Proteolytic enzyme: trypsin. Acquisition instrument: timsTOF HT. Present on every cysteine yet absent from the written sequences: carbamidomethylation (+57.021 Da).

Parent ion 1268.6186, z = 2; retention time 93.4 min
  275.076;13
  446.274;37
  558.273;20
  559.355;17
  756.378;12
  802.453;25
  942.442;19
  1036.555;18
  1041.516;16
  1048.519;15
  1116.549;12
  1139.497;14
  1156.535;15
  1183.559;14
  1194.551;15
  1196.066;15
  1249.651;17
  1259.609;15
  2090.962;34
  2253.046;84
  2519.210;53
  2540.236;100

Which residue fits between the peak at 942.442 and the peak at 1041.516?
A gap of 99.074 fits valine (V), residue mass 99.068.

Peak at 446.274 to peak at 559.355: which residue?
Difference 113.081, in line with leucine or isoleucine (L/I) (residue mass 113.084).

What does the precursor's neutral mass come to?
Using (m/z − 1.00728) × 2, the mass is 2535.223 Da.

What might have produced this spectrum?
GILCGGPTDAVDMNVYANEIWLK (prob. 0.99)

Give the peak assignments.
y3 (446.274), y4 (559.355), y6 (802.453), y8 (1036.555), y10 (1249.651), y20 (2253.046), y21(2+) (1183.559), b6 (558.273), b8 (756.378), b10 (942.442), b11 (1041.516), b12 (1156.535), b20 (2090.962), prec-18(2+) (1259.609)

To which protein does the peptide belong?
Uncharacterized protein (A0A6M4B9K2, Pseudomonas phage), residues 334 to 356.

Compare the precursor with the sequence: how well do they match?
The computed m/z is 1268.6142; the error is therefore +3.5 ppm.

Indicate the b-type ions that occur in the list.
b6, b8, b10, b11, b12 and b20.